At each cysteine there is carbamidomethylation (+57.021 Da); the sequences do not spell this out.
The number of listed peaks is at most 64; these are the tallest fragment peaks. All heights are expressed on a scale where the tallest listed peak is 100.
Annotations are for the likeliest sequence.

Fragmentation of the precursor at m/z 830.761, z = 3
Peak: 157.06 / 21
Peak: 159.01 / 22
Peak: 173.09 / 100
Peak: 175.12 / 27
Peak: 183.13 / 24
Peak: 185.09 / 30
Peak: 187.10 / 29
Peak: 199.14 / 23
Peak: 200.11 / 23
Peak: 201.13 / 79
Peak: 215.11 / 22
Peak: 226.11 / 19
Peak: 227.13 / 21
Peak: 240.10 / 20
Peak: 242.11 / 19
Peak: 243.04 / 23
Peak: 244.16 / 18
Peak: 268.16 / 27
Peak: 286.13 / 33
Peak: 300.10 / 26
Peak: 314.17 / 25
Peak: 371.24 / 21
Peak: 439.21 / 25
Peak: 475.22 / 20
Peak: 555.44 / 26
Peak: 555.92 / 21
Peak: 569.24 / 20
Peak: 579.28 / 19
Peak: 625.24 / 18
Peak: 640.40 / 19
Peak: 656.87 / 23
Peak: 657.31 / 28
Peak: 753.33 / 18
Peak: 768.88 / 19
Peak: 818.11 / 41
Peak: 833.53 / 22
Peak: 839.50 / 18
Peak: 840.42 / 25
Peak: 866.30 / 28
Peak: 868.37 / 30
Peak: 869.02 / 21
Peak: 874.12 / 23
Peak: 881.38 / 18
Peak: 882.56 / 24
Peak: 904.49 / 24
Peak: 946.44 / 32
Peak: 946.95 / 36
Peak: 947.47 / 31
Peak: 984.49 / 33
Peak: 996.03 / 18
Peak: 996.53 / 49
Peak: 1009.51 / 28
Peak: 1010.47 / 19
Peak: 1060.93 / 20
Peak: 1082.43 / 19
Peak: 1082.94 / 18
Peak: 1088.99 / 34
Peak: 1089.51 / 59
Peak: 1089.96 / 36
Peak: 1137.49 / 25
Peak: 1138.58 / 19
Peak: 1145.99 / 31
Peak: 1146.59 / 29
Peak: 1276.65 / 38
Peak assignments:
- 173.09: a2
- 201.13: b2
- 1089.51: y20 2+
- 818.11: y15 2+
- 946.95: y17 2+
- 286.13: a3
- 1145.99: y21 2+
- 1009.51: y9
- 175.12: y1
- 1137.49: y10
- 314.17: b3
- 183.13: b2-H2O
- 371.24: b4
- 157.06: y1-H2O
- 1060.93: y19 2+
- 640.40: y12 2+
- 1138.58: y10 13C
- 1010.47: y9 13C
- 996.03: y18 2+
- 881.38: y8
- 839.50: b8-NH3
Sequence: SLLGEVEQNLQAAKQCSSTLASR (very strong, 99%)
Modifications: only the fixed ones
Formula: C102H176N32O38S
Matched intensity: 39%
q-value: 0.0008
Taxon: Homo sapiens
Measured neutral mass: 2489.261 Da
Order not shown by the fragments: S1-L2, E7-Q8, N9-Q11, C16-S22

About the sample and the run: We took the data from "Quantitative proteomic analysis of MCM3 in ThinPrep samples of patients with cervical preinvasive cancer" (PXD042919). Sample source (organism): Homo sapiens. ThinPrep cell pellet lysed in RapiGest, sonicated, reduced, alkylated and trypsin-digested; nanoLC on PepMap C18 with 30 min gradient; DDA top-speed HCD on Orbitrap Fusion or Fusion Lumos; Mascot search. Experimental condition: material: cervical cytology cells (ThinPrep liquid-based sample); method: Orbitrap Fusion Lumos, DDA. Protease used: trypsin. Fragment m/z values are accurate only to about 0.5.